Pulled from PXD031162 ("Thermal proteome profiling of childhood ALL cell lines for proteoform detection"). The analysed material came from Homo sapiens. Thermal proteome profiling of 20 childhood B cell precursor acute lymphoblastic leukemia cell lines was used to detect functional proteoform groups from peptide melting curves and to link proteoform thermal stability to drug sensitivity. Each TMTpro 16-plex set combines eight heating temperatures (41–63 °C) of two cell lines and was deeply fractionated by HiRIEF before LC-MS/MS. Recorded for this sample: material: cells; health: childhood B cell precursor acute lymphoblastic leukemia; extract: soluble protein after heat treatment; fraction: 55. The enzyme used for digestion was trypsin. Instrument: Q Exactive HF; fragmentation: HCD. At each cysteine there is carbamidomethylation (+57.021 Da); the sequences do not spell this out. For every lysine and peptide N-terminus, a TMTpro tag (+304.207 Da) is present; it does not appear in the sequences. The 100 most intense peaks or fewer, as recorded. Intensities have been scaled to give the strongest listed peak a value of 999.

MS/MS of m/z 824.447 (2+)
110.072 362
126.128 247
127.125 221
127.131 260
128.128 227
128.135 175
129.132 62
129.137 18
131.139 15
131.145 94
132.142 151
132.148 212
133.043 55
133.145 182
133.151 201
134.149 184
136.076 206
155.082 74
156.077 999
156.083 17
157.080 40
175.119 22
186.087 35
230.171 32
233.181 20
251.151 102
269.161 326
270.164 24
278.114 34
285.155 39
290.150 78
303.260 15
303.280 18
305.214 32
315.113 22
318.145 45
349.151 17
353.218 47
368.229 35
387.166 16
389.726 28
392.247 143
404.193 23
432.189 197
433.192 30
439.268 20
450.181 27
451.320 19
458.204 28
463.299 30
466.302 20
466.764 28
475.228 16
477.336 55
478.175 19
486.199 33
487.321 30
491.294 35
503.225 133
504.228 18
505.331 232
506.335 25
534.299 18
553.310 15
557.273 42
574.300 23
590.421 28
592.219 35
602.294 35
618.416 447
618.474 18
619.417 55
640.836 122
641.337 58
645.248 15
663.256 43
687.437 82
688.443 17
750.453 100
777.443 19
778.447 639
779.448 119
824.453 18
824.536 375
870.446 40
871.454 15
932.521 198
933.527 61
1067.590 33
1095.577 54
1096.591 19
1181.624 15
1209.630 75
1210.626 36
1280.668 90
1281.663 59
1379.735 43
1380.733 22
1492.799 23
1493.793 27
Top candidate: SIICPGYNAVLH - firm, 99%
Modifications: only the fixed ones; Elemental formula: C68[13C]7H119N17[15N]2O20S; Monoisotopic mass: 1646.8775 Da; Bonds covered: 10 of 11; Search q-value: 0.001; Measured neutral mass: 1646.879 Da; Order taken from the database: P5-G6
Peak labels: y1 156.077; b4 778.447; b3 618.416; H immonium 110.072; y2 269.161; tag reporter 127.131; tag reporter 126.128; b2 505.331; tag reporter 128.128; tag reporter 127.125; tag reporter 132.148; Y immonium 136.076; tag reporter 133.151; b6 932.521; int PGYN 432.189; tag reporter 134.149; tag reporter 133.145; tag reporter 128.135; tag reporter 132.142; b1 392.247; int PGYNA 503.225; b4 isotope 779.448; y2-H2O 251.151; a4 750.453; tag reporter 131.145; b9 1280.668; b8 1209.630; int PG 155.082; tag reporter 129.132; b6 isotope 933.527; b9 isotope 1281.663; b3 isotope 619.417; C(cam) immonium 133.043; a2 477.336; b7 1095.577; int PGY 318.145; b10 1379.735; y1 isotope 157.080; y8 870.446; int NAV 285.155; b8 isotope 1210.626; int NA 186.087; int PGYNAV 602.294; y3 368.229; int YN 278.114; a7 1067.590; tag ion 305.214; b2-H2O 487.321; int PGYN isotope 433.192; a3 590.421; b2 isotope 506.335; y2 isotope 270.164; b10 isotope 1380.733; int CPG 315.113; y4 439.268; int CPGY 478.175; tag reporter 129.137; p^2 824.453; int PGYNA isotope 504.228; int YNA 349.151; int PG isotope 156.083; tag reporter 131.139; y8 isotope 871.454; y5 553.310